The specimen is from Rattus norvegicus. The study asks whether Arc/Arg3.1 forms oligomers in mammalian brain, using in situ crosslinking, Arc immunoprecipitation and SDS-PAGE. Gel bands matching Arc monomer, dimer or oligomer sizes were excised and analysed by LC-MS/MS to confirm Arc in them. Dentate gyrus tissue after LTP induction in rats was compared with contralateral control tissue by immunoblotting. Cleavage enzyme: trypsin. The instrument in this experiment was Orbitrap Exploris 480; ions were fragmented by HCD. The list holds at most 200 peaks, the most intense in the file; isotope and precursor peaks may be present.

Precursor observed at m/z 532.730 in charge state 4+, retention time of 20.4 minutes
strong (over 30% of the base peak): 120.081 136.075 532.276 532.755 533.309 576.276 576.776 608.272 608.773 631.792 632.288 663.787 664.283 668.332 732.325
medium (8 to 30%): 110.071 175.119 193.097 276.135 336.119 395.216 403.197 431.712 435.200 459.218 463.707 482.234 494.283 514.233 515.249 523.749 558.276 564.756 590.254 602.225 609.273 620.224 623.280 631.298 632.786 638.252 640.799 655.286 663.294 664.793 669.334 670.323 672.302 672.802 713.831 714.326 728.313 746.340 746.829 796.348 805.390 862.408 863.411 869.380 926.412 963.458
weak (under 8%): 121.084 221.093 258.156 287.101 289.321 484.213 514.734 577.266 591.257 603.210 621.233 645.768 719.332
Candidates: {"YGDGGSTFQSTTGHC[Propionamide]VHM[Oxidation]R": "90%"}
Molecular formula: C87H130N28O31S2
Share of listed intensity explained: 69%
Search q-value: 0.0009
Source protein: Heterogeneous nuclear ribonucleoprotein H (Hnrnph1, Q8VHV7)
Protein's organism: Rattus norvegicus
Measured neutral mass: 2126.891 Da
Peaks accounted for: y1 = 175.119; y3 = 459.218; y4 = 558.276; y5 = 732.325; y6 = 869.380; y6++ = 435.200; y7 = 926.412; y7++ = 463.707; y8++ = 514.233; y9++ = 564.756; y10++ = 608.272; y11++ = 672.302; y13++ = 796.348; b2 = 221.093; b3 = 336.119; b7 = 638.252; y2-CH4SO = 258.156; y3-CH4SO = 395.216; y4-CH4SO = 494.283; y5-CH4SO = 668.332; y6-CH4SO = 805.390; y6-CH4SO++ = 403.197; y7-CH4SO = 862.408; y7-CH4SO++ = 431.712; y8-CH4SO = 963.458; y8-CH4SO++ = 482.234; y9-CH4SO++ = 532.755; y10-CH4SO++ = 576.276; y11-H2O++ = 663.294; y11-NH3++ = 663.787; b7-H2O = 620.224; a2 = 193.097; FQ internal = 276.135; GDGG internal = 287.101; imm. H = 110.071; imm. F = 120.081; imm. Y = 136.075; imm. F isotope = 121.084; y8++ isotope = 514.734; y10-CH4SO++ isotope = 576.776; y10++ isotope = 608.773; y10++ 2nd isotope = 609.273; b7-H2O isotope = 621.233; y11-NH3++ isotope = 664.283; y5-CH4SO isotope = 669.334; y11++ isotope = 672.802; y7-CH4SO isotope = 863.411